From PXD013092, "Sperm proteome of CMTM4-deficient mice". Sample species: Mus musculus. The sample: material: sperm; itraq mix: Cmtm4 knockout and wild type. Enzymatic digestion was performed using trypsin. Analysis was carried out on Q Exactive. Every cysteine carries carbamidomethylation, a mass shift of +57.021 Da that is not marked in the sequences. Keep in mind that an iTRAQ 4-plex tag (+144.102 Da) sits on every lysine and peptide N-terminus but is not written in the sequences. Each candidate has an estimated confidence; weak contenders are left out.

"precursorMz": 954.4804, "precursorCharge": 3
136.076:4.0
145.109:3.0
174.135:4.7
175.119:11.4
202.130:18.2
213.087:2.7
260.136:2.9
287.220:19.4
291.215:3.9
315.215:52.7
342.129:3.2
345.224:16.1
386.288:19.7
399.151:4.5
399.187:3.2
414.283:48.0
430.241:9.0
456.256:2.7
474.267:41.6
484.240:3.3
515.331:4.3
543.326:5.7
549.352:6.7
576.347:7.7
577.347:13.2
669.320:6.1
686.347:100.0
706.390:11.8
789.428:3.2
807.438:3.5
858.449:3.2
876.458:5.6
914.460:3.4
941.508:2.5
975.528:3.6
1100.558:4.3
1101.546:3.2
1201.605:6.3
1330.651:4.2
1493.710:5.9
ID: DLGLPTEAYISVEEVHDDGTPTSK
Conf.: 90%
Modifications: only the fixed ones; Formula: C119[13C]6H197N29[15N]2O45; Calculated mass: 2860.4222 Da; Precursor mass error: -1.0 ppm; Explained intensity: 12%; Bond coverage: 6 of 23; Protein: 26S proteasome non-ATPase regulatory subunit 7 (Psmd7, P26516); Residues: 130-153; Species: Mus musculus; Residues whose order the peaks leave open: L2-G3, P5-A8, Y9-T20, P21-S23
Peak annotations: y1 = 291.215 | y4 = 576.347 | b1 = 260.136 | b3 = 430.241 | b4 = 543.326 | b8 = 941.508 | a2 = 345.224 | a4 = 515.331 | Y immonium = 136.076 | whole tag = 145.109